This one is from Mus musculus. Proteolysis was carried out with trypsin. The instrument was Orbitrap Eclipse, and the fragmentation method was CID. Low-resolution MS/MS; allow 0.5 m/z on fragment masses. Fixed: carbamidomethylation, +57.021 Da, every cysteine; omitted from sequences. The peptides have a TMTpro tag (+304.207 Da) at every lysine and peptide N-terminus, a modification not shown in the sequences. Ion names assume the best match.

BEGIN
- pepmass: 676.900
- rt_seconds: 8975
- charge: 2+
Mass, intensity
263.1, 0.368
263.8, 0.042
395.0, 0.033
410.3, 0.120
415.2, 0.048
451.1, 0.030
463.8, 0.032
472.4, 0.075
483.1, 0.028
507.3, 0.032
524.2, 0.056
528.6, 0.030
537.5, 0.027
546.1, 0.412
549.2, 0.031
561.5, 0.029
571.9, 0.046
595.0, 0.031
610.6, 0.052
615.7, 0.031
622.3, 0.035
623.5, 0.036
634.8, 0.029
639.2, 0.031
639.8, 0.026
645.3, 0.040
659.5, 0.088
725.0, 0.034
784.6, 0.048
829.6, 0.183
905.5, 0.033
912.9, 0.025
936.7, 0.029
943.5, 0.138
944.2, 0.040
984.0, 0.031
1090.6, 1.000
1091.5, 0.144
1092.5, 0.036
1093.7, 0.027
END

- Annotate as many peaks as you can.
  [(263.1, "y2 +PF"), (410.3, "y3 +F"), (524.2, "y4 +N"), (623.5, "y5 +V"), (659.5, "b3 +ILQ"), (829.6, "b5 +AV"), (943.5, "b6 +N"), (1090.6, "b7 +F"), (507.3, "y4-NH3"), (1091.5, "b7 13C")]

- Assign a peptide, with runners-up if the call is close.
  ILQAVNFPF
How sure: very high, 99%

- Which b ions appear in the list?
  b3, b5, b6 and b7.

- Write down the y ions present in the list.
  y2, y3, y4 and y5.